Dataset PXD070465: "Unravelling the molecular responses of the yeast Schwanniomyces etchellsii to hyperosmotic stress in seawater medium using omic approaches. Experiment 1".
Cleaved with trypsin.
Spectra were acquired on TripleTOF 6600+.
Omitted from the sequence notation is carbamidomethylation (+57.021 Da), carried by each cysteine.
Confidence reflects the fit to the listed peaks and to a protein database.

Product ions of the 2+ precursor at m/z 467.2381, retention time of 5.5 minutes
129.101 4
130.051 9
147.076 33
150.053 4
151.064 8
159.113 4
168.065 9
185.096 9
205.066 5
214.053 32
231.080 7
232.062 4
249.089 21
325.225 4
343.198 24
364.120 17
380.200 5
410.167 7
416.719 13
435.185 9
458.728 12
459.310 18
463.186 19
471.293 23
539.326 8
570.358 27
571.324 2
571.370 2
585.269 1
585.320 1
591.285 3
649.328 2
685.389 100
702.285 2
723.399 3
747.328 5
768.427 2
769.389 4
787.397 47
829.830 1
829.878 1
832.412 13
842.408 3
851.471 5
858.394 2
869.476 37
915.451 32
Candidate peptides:
#1 TM(ox)DVKPVQ: 99%
Chemical formula: C39H68N10O14S; Mass error: -2.2 ppm; Explained intensity: 62%; Cleavages seen: 6 of 7; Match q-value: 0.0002; Precursor neutral mass: 932.462 Da; Stretches of unproven order: P6-V7
Identified fragments: y1 (147.076), y3 (343.198), y4 (471.293), y5 (570.358), y6 (685.389), y7 (832.412), y7++ (416.719), b2 (249.089), b3 (364.120), b4 (463.186), b5 (591.285), b7 (787.397), y1-NH3 (130.051), y7-CH4SO (768.427), b2-H2O (231.080), b7-H2O (769.389), p-NH3++ (458.728), int(VKP) (325.225)